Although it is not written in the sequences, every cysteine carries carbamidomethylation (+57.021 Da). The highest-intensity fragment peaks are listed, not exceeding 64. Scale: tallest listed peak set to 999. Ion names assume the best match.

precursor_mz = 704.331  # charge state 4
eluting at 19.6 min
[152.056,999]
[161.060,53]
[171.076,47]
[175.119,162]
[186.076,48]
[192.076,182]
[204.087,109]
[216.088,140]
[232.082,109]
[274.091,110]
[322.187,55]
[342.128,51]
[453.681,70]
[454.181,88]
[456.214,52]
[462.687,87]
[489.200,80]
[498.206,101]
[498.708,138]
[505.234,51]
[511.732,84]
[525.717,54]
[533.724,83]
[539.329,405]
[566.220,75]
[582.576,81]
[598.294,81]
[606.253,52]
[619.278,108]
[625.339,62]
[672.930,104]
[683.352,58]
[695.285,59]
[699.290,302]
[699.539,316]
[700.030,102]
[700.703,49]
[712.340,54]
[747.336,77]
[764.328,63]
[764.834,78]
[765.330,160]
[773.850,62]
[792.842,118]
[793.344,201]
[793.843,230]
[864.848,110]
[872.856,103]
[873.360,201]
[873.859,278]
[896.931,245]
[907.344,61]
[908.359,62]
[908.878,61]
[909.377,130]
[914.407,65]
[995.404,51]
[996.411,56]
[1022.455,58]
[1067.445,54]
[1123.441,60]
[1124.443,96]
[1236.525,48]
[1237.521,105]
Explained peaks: 175.119 y1 +R; 539.329 y5; 896.931 y18²⁺; 598.294 y18³⁺; 1022.455 b9; 511.732 b9²⁺; 773.850 b15-NH3²⁺
Putative peptide: YKSDSGQQQPSSVGNQSHSASDPGPIR
Posterior probability: 60%
Likely co-fragmented peptide: QTEHSPEDAACGPGHICSEQNTNDR [z=4] - 505.234 y4; 619.278 y5; 747.336 y6; 995.404 b9; 1123.441 y9; 1236.525 y10

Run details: Digestion enzyme: trypsin. MS/MS fragmentation: HCD.